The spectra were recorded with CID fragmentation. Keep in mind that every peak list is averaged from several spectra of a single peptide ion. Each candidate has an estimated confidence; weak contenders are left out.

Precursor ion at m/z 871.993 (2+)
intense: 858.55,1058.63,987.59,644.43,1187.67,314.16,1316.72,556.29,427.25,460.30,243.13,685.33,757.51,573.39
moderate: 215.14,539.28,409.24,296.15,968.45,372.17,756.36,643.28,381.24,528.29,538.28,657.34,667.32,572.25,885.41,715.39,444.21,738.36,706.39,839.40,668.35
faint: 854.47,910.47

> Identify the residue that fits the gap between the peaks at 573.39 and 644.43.
gap=71.04; residue=alanine (A); residue mass=71.04

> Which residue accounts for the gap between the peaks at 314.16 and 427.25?
Spacing 113.09 -> leucine or isoleucine (L/I), residue mass 113.08.

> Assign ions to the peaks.
y8 858.55 | y10 1058.63 | y9 987.59 | y6 644.43 | y11 1187.67 | b3 314.16 | y12 1316.72 | b5 556.29 | b4 427.25 | y4 460.30 | b2 243.13 | b6 685.33 | y7 757.51 | y5 573.39 | a2 215.14 | b4-H2O 409.24 | b3-H2O 296.15 | b9-H2O 968.45 | int LEE 372.17 | b7 756.36 | a5 528.29 | b5-H2O 538.28 | a6 657.34 | b6-H2O 667.32 | b8 885.41 | y13^2 715.39 | b7-H2O 738.36 | y13-H2O^2 706.39

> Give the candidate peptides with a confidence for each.
ELALEEAETIALSILK
Probability: 0.99

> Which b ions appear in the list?
b2, b3, b4, b5, b6, b7 and b8.

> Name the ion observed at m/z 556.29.
Identity of m/z 556.29: b5 - the first 5 residues (ELALE), charge 1+.

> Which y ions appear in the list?
y4, y5, y6, y7, y8, y9, y10, y11, y12 and y13.